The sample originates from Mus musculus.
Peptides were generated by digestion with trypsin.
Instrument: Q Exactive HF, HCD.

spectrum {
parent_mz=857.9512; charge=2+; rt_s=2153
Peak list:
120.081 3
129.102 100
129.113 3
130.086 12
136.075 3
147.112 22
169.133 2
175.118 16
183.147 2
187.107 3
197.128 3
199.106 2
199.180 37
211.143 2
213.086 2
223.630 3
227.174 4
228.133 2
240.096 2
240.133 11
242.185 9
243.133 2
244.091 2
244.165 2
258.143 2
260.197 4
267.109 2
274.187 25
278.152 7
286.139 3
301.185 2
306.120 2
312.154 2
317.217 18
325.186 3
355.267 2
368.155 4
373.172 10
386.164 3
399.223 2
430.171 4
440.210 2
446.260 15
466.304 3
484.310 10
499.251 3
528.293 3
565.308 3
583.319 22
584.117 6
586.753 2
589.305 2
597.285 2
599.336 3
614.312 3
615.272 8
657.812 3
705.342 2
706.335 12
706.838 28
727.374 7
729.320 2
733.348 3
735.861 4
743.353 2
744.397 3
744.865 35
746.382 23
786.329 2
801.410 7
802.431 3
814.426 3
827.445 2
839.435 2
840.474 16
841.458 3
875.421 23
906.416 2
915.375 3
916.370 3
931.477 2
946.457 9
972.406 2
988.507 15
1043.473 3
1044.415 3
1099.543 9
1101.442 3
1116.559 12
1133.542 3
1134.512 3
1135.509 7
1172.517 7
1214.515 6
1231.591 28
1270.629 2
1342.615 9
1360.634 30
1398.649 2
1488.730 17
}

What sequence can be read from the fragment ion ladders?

The uncharged mass of the precursor at m/z 857.9512 (2+) is 1713.888 Da.

Here is the y series, read from the C-terminus and starting from water plus a proton (19.018):
y1 147.112: +128.094 = K
y2 260.197: +113.085 = L/I
y3 317.217: +57.020 = G
y4 446.260: +129.043 = E
y5 583.319: +137.059 = H
y6 746.382: +163.063 = Y
y7 875.421: +129.039 = E
y8 988.507: +113.086 = L/I
y9 1116.559: +128.052 = Q
y10 1231.591: +115.032 = D
y11 1360.634: +129.043 = E
y12 1488.730: +128.096 = K
Difference between MH+ and the last y ion: 226.17 = tentatively L/I + L/I

From a start of one proton (1.007), the b ions read from the N-terminal end:
b2 227.174: +226.167 = tentatively L/I + L/I
b3 355.267: +128.093 = K
b4 484.310: +129.043 = E
b5 599.336: +115.026 = D
b7 840.474: +241.138 = a gap (could be L/I + Q, in either order)

What the steps support is <226.167>KEDQLEYHEGLK; they leave the rest open. Leu and Ile weigh the same, so both are written L.

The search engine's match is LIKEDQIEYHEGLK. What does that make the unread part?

Gap 226.167 -> LI (226.168)
Total: 1713.894 Da calculated, 1713.888 Da from the precursor.

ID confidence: very strong, 99%
Peaks accounted for:
mz,ion
147.11,y1 +K
260.20,y2 +L
317.22,y3 +G
446.26,y4 +E
583.32,y5 +H
746.38,y6 +Y
875.42,y7 +E
988.51,y8 +I
1116.56,y9 +Q
1231.59,y10 +D
1360.63,y11 +E
1488.73,y12 +K
744.87,y12++
801.41,y13++ +I
227.17,b2 +LI
355.27,b3 +K
484.31,b4 +E
599.34,b5 +D
840.47,b7 +QI
129.10,y1-H2O
130.09,y1-NH3
242.19,y2-H2O
565.31,y5-H2O
1099.54,y9-NH3
1342.62,y11-H2O
735.86,y12-H2O++
466.30,b4-H2O
199.18,a2
240.13,KE-H2O internal
243.13,IE internal
244.09,DQ internal
258.14,KE internal
267.11,HE internal
373.17,KED internal
430.17,EYH internal
136.08,imm Y